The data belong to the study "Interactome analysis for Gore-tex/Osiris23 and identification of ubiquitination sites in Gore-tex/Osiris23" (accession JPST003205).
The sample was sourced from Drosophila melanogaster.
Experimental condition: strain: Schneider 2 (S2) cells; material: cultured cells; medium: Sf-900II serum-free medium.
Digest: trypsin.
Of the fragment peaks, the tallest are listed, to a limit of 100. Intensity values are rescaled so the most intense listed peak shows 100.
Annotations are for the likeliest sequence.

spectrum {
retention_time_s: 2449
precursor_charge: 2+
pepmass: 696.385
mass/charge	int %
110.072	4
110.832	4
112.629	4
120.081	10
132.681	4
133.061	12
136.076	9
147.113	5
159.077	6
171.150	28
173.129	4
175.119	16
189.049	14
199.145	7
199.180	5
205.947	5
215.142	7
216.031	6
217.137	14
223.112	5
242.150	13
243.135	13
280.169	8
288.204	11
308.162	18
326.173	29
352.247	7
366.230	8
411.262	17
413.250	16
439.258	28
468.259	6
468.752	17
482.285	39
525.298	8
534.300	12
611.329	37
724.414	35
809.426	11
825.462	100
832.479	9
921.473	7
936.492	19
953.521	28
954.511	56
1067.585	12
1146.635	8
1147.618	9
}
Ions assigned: 110.072 -> immonium H, 175.119 -> y1, 215.142 -> internal TI, 242.150 -> internal LQ, 243.135 -> internal LE, 288.204 -> y2, 308.162 -> b3-H2O, 326.173 -> b3, 411.262 -> a4, 439.258 -> b4, 468.259 -> y8-H2O++, 468.752 -> y8-NH3++, 482.285 -> y4, 525.298 -> y9-NH3++, 611.329 -> y5, 724.414 -> y6, 825.462 -> y7, 936.492 -> y8-NH3, 953.521 -> y8
Peptide: (pyro)-QTILQTLEGHLR
Reliability: 0.99
Modifications: cyclisation to pyroglutamate on the N-terminus; Monoisotopic mass: 1390.7569 Da; Explained intensity: 59%; Protein: Flotillin-2 (Flo2, O61492); Stretches of unproven order: Q1-I3, G9-H10